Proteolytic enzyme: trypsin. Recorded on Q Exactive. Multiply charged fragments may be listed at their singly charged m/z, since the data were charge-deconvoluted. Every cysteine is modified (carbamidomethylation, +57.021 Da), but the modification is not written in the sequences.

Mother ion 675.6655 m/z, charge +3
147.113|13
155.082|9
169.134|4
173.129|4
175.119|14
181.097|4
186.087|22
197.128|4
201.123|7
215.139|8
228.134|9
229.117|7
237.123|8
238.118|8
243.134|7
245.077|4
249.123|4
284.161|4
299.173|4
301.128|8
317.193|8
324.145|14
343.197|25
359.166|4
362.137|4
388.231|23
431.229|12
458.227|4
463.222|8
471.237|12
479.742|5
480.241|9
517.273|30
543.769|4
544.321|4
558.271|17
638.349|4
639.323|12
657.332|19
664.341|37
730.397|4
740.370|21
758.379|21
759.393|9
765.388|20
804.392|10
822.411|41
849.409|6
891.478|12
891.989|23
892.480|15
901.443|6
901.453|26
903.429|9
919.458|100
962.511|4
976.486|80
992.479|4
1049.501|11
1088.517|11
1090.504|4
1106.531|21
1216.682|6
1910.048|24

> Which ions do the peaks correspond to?
175.119,y1
317.193,y3
388.231,y4
517.273,y5
664.341,y6
765.388,y7
822.411,y8
919.458,y9
976.486,y10
471.237,b4
558.271,b5
657.332,b6
758.379,b7
1049.501,b9
1106.531,b10
804.392,y8-H2O
901.453,y9-H2O
479.742,y10-H2O^2+
480.241,y10-NH3^2+
543.769,y11-H2O^2+
639.323,b6-H2O
740.370,b7-H2O
903.429,b8-H2O
1088.517,b10-H2O
155.082,GP internal
173.129,VT-CO internal
186.087,QG internal
201.123,VT internal
249.123,TF internal
301.128,YH internal

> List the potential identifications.
  GLYHSVTYQGPGTFEAAAR (prob. 0.99)

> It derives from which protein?
Fe2OG dioxygenase domain-containing protein (NEMVEDRAFT_v1g234891, A7S477), residues 351 to 369.

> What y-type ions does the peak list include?
y1, y3, y4, y5, y6, y7, y8, y9 and y10.

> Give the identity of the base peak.
Identity of m/z 919.458: y9 - the last 9 residues (PGTFEAAAR), charge 1+.